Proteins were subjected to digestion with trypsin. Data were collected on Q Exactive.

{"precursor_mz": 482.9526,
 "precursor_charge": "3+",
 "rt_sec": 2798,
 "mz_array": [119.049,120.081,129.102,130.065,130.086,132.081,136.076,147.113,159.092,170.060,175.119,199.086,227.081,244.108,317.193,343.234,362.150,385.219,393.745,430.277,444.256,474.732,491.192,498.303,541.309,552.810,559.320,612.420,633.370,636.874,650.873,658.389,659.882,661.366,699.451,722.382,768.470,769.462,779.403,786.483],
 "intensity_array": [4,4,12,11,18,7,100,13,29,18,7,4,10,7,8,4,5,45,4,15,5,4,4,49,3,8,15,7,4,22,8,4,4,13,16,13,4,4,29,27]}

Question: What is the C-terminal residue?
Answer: Lysine [K].

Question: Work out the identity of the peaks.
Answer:
147.11 y_1
343.23 y_3
612.42 y_5
699.45 y_6
786.48 y_7
393.75 y_7²⁺
385.22 b_3
498.30 b_4
661.37 b_5
552.81 b_9²⁺
650.87 b_11²⁺
129.10 y_1-H2O
130.09 y_1-NH3
768.47 y_7-H2O
769.46 y_7-NH3
636.87 y_11-H2O²⁺
633.37 a_5
444.26 int(SSLR)
136.08 imm Y

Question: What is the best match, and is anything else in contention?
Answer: RLDLYSSLRPVK
Posterior probability: 99%
Also possible: none in contention
Likely co-fragmented peptide: WGYELAAR [z=2] - y_1 175.12, b_2 244.11, y_3 317.19, y_4 430.28, y_5 559.32, y_6 722.38, y_7 779.40